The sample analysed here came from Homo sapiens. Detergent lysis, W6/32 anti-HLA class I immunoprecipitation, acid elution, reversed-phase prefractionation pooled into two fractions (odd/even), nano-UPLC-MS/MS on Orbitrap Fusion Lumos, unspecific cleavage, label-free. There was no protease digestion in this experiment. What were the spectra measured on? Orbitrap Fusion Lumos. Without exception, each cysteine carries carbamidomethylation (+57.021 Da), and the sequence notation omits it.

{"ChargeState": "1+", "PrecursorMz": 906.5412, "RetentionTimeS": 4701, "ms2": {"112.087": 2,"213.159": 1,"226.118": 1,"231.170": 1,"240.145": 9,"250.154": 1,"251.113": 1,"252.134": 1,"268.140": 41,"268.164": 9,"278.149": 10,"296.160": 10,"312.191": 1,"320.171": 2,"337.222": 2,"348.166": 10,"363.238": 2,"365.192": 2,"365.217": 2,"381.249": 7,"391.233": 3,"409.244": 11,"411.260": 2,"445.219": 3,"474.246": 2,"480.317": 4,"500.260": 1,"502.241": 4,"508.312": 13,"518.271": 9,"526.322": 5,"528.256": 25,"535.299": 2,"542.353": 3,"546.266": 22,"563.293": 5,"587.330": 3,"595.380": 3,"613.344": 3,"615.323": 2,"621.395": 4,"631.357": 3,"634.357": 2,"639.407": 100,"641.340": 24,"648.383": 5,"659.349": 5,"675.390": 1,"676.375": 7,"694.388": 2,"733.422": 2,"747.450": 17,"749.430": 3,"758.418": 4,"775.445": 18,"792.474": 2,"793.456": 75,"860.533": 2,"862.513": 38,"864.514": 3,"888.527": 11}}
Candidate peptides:
  (pyro)-QRPPTIVL, 0.99
Formula: C42H71N11O11 | Theoretical neutral mass: 905.5335 Da | Taxon: Homo sapiens | Neutral mass: 905.534 Da
Explained peaks: 231.170 (y2), 542.353 (y5), 639.407 (y6), 268.140 (b2), 365.192 (b3), 563.293 (b5), 676.375 (b6), 775.445 (b7), 213.159 (y2-H2O), 621.395 (y6-H2O), 445.219 (b4-NH3), 546.266 (b5-NH3), 659.349 (b6-NH3), 758.418 (b7-NH3), 240.145 (a2), 535.299 (a5), 648.383 (a6), 747.450 (a7), 888.527 (p-H2O), 278.149 (int PPT-H2O), 296.160 (int PPT), 312.191 (int PTI), 409.244 (int PPTI), 411.260 (int PTIV), 508.312 (int PPTIV), 112.087 (immonium R-NH3)